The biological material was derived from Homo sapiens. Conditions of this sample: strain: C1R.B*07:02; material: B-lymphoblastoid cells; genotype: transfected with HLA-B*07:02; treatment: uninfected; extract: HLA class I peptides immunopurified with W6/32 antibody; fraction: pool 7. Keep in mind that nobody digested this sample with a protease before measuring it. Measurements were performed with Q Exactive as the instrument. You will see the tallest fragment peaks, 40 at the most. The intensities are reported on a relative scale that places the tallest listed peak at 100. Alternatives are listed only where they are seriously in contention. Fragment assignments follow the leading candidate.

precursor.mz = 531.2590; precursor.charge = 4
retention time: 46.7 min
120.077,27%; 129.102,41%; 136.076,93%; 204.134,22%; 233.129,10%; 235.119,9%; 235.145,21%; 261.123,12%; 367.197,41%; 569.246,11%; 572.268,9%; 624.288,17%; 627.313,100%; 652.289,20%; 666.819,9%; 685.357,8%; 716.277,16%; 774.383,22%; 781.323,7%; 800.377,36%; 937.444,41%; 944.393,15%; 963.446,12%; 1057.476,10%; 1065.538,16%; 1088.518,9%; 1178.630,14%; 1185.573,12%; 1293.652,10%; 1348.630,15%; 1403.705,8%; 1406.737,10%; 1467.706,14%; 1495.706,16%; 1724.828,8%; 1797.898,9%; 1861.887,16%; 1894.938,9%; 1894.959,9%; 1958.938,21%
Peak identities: y2+ at 204.134, y3+ at 367.197, y5+ at 627.313, y6+ at 774.383, y7+ at 937.444, y8+ at 1065.538, y9+ at 1178.630, y10+ at 1293.652, y11+ at 1406.737, y14+ at 1724.828, y15+ at 1861.887, y16+ at 1958.938, b2+ at 261.123, b5+ at 569.246, b6+ at 716.277, b8+ at 944.393, b9+ at 1057.476, b10+ at 1185.573, b11+ at 1348.630, b12+ at 1495.706, y1-H2O+ at 129.102, y15-CH4SO+ at 1797.898, y16-CH4SO+ at 1894.938, a2+ at 233.129, a12+ at 1467.706, int. PH at 235.119, immonium Y at 136.076
Assignment: YPHNGM(ox)IDLKYFPYYGK (0.99)
Modifications: oxidation on M6
Chemical formula: C102H140N22O26S
Intensity explained: 76%
Cleavages seen: 13 of 16
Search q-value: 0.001
Order not fixed by the main ion series: N4-G5, P13-Y14, G16-K17